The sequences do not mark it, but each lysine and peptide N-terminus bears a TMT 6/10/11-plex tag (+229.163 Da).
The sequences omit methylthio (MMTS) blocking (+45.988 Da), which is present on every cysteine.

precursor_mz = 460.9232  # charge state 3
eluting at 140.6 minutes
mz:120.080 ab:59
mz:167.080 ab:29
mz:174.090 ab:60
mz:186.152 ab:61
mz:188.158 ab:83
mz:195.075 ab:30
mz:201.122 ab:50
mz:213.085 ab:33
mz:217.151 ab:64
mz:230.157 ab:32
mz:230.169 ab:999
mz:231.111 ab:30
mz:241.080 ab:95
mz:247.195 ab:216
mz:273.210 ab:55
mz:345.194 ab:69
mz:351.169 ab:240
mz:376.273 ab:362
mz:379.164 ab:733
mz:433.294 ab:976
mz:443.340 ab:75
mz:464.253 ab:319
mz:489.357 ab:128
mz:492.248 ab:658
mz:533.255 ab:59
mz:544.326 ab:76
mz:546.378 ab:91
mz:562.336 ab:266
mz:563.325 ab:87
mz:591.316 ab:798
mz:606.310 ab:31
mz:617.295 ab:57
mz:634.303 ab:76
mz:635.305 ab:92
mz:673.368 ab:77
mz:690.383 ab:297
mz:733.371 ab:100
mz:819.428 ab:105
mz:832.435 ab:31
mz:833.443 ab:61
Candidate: CIVVEEGK
Assignment confidence: confident
Formula: C54[13C]8H107N11[15N]2O17S2; Calculated monoisotopic mass: 1379.7558 Da; Share of listed intensity explained: 78%; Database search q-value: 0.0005; Order not shown by the fragments: none
Fragment ions:
217.151  y2++
230.169  intact tag
351.169  a1
376.273  y1
379.164  b1
433.294  y2
464.253  a2
492.248  b2
544.326  y3-H2O
562.336  y3
563.325  a3
591.316  b3
673.368  y4-H2O
690.383  b4
819.428  b5

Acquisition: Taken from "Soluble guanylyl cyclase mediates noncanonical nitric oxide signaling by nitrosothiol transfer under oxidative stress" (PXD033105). Species in the dataset: Mus musculus and Rattus norvegicus. For digestion, trypsin was used. The mass spectrometer used for acquisition was Q Exactive HF.